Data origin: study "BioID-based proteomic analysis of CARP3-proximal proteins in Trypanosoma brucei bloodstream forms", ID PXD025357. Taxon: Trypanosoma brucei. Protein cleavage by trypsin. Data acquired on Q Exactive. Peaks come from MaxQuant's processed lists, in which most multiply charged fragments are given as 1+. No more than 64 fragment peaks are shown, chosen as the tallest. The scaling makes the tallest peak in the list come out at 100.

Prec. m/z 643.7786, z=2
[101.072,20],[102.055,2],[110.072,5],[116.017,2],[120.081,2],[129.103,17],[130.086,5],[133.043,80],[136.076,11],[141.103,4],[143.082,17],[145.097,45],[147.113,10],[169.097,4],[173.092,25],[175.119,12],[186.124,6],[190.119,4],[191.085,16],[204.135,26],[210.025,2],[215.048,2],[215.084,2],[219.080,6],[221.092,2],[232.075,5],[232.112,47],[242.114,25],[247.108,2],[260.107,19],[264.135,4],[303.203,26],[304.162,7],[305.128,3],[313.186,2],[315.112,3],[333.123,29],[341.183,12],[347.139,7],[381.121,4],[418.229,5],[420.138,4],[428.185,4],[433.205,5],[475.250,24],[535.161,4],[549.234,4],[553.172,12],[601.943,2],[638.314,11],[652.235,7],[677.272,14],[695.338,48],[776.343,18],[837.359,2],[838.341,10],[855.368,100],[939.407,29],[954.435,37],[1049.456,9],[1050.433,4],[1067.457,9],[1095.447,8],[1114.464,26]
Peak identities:
mz,ion
147.11,y1
204.14,y2
303.20,y3
418.23,y4
475.25,y5
638.31,y6
695.34,y7
855.37,y8
428.19,y8++
954.44,y9
1114.46,y10
173.09,b2
333.12,b3
129.10,y1-H2O
130.09,y1-NH3
186.12,y2-H2O
837.36,y8-H2O
838.34,y8-NH3
315.11,b3-H2O
145.10,a2
305.13,a3
221.09,internal-GY
232.08,internal-AC[Carbamidomethyl]
232.11,internal-C[Carbamidomethyl]V-CO
260.11,internal-C[Carbamidomethyl]V
381.12,internal-C[Carbamidomethyl]GY
420.14,internal-C[Carbamidomethyl]VC[Carbamidomethyl]
133.04,C(cam) immonium
136.08,Y immonium
Likeliest peptide: TAC[Carbamidomethyl]VC[Carbamidomethyl]GYGDVGK
Confidence: 0.99
Molecular formula: C52H83N15O19S2; Theoretical neutral mass: 1285.5431 Da; Explained intensity: 69%; Neutral mass: 1285.543 Da